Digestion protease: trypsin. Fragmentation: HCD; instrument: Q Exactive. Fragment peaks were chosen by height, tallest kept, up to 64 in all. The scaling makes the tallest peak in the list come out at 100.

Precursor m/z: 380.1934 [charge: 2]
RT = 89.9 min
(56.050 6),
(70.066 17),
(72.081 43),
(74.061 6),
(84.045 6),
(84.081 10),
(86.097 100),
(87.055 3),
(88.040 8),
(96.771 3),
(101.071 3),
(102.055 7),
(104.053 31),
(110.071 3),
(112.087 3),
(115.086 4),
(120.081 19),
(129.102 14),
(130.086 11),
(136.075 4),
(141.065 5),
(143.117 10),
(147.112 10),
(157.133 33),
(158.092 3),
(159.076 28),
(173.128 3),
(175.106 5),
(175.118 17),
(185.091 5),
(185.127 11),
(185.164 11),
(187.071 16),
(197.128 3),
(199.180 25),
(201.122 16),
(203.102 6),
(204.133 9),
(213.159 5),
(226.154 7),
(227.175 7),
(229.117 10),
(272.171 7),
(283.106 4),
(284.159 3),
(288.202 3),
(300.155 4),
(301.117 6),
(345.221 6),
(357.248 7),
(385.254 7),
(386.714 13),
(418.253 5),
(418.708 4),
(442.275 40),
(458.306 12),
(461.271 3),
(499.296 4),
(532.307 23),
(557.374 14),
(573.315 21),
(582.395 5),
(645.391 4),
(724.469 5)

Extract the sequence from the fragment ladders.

The precursor sits at m/z 380.1934 with charge 2+, so the neutral mass is 758.372 Da.

Start at 19.018 (water plus a proton) and follow the y series from the C-terminus:
y1 175.118: +156.100 = R
y2 288.202: +113.084 = L/I
y3 385.254: +97.052 = P
y4 442.275: +57.021 = G
y5 573.315: +131.040 = M
From the final y ion to the full peptide (MH+): 186.06 = possibly W, or A + D, or E + G

Partial sequence: {186.06}MGPLR. L is written for L/I.

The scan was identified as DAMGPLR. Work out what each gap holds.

186.06: DA, 186.064 by calculation
The peptide's calculated mass is 758.375 Da.

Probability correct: 98%
Assigned peaks: immonium P at 70.066 | immonium L/I at 86.097 | a1 at 88.040 | immonium M at 104.053 | immonium R-NH3 at 112.087 | y1-NH3 at 158.092 | a2 at 159.076 | y1 at 175.118 | b2 at 187.071 | y2 at 288.202 | y3 at 385.254 | y4 at 442.275 | y5 at 573.315